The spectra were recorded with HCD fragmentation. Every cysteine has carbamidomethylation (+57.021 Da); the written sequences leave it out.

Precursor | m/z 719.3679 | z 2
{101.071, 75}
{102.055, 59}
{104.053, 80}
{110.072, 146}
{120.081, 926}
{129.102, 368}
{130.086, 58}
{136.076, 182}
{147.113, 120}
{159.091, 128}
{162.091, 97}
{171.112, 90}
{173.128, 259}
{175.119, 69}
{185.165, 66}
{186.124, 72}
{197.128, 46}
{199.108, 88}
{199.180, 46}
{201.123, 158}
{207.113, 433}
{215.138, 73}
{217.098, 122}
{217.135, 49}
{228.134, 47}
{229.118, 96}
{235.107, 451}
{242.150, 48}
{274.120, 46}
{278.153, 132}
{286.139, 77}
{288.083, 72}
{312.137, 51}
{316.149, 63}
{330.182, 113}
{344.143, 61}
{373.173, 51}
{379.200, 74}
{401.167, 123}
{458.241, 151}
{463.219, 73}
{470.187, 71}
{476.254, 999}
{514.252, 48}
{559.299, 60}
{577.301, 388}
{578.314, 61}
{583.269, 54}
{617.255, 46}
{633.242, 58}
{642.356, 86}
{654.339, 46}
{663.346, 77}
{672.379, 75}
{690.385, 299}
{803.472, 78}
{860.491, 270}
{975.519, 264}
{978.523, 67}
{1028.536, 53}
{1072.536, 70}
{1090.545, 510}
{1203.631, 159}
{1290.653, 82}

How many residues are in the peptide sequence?
Its length is 13 residues.

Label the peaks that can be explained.
y1 +K	147.11
y2 +M	278.15
y3 +T	379.20
y4 +P	476.25
y5 +T	577.30
y6 +L	690.39
y7 +L	803.47
y8 +G	860.49
y9 +N(+0.98)	975.52
y10 +D	1090.55
y11 +I	1203.63
y12 +S	1290.65
b2 +FS	235.11
b4 +ID	463.22
y1-H2O	129.10
y1-NH3	130.09
y4-H2O	458.24
y6-H2O	672.38
y10-H2O	1072.54
b2-H2O	217.10
b3-H2O	330.18
b6-H2O	617.26
a2	207.11
GL internal	171.11
SI-CO internal	173.13
LT-H2O internal	197.13
TP internal	199.11
SI internal	201.12
LT internal	215.14
ID internal	229.12
N(+0.98)GL internal	286.14
DN(+0.98)G internal	288.08
SID internal	316.15
IDN(+0.98) internal	344.14
IDN(+0.98)G internal	401.17
imm M	104.05
imm F	120.08

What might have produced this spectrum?
FSIDN(+0.98)GLLTPTMK [99%]

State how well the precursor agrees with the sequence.
The m/z calculates to 719.3683, so the error is -0.6 ppm.